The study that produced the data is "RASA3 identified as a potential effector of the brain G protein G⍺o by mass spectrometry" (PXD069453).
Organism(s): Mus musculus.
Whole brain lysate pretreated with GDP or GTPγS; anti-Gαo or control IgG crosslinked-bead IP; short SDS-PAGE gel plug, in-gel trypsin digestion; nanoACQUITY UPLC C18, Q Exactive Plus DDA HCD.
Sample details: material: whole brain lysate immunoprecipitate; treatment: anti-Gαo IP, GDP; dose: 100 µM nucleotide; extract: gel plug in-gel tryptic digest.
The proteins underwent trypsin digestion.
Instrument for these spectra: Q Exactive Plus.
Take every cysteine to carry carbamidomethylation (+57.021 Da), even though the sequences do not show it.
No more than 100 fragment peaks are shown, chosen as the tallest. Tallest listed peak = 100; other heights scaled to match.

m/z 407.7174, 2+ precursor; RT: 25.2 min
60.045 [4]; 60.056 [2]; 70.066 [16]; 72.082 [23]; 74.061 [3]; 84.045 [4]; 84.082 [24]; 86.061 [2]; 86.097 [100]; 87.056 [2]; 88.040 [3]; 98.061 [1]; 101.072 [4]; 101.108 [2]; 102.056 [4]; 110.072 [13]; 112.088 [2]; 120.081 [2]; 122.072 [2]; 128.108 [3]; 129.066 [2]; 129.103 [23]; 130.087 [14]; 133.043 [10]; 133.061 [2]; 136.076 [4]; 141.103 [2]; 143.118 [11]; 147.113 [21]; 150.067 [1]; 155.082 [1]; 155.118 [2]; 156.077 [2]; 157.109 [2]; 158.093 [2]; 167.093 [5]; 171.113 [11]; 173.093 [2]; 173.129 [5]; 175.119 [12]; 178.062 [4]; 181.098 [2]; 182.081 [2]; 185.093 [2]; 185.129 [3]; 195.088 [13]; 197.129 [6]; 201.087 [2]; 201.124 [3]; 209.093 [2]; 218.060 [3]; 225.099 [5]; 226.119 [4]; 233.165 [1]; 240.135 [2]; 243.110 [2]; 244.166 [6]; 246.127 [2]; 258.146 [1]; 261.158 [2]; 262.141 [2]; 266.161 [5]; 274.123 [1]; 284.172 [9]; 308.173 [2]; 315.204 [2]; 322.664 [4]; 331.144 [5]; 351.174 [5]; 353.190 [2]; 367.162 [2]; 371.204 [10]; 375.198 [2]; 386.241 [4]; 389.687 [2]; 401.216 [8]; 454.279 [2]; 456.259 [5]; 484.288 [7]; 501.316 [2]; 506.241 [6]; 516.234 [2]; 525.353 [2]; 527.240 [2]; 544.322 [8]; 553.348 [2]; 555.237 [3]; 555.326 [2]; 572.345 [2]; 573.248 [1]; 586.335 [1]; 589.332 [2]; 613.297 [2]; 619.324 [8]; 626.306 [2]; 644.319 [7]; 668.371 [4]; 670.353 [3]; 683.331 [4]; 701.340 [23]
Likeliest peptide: LGCLSHK 0.99
Modified residues: only the fixed ones
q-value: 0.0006
Neutral mass: 813.420 Da
Residues whose order the peaks leave open: none
Peaks accounted for: 86.097: immonium L/I, 84.082: immonium K-NH3, 129.103: y(1)-H2O, 701.340: y(6), 147.113: y(1), 130.087: y(1)-NH3, 110.072: immonium H, 143.118: a(2), 171.113: b(2), 133.043: immonium C(cam), 371.204: y(3), 284.172: y(2), 484.288: y(4), 644.319: y(5), 173.129: internal LS-CO, 331.144: b(3), 225.099: internal SH, 266.161: y(2)-H2O, 351.174: y(6)²⁺, 60.045: immonium S, 322.664: y(5)²⁺, 683.331: y(6)-H2O, 218.060: internal GC, 201.124: internal LS, 353.190: y(3)-H2O, 101.108: immonium K, 246.127: internal CL-CO, 626.306: y(5)-H2O, 274.123: internal CL